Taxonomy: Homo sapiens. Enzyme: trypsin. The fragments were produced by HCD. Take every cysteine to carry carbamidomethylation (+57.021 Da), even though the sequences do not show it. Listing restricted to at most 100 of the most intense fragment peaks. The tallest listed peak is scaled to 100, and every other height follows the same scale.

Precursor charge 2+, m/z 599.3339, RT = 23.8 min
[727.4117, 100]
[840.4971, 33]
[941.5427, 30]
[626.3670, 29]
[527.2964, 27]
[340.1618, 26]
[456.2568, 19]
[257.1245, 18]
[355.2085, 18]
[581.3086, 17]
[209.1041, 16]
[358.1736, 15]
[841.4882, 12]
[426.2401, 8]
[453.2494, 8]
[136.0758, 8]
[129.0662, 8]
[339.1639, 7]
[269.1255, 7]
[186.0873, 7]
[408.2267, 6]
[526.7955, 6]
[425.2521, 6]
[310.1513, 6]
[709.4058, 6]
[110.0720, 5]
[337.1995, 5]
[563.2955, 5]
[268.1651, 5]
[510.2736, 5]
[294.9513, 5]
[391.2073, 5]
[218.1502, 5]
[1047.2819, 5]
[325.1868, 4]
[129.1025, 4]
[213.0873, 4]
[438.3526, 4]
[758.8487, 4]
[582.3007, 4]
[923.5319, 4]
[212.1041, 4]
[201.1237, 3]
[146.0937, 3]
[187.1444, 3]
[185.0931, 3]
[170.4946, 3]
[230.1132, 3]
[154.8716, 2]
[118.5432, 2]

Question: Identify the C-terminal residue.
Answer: Lysine (K).

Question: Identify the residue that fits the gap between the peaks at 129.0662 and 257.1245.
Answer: The distance between the peaks is 128.0583, which fits the residue mass of glutamine (Q), 128.0586.

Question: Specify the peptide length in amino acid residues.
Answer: Peptide length = 12 residues.

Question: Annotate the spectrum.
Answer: 218.1502 y2 +AK | 355.2085 y3 +H | 456.2568 y4 +T | 527.2964 y5 +A | 626.3670 y6 +V | 727.4117 y7 +T | 840.4971 y8 +I | 941.5427 y9 +T | 129.0662 b2 +AG | 257.1245 b3 +Q | 358.1736 b4 +T | 129.1025 y1-H2O | 201.1237 y2-NH3 | 337.1995 y3-H2O | 510.2736 y5-NH3 | 709.4058 y7-H2O | 923.5319 y9-H2O | 526.7955 y10-NH3^2+ | 340.1618 b4-H2O | 453.2494 b5-H2O | 186.0873 GQ internal | 209.1041 HA internal | 212.1041 QT-H2O internal | 230.1132 QT internal | 310.1513 ATH internal | 110.0720 Imm-H

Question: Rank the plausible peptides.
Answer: AGQTITVATHAK - near certain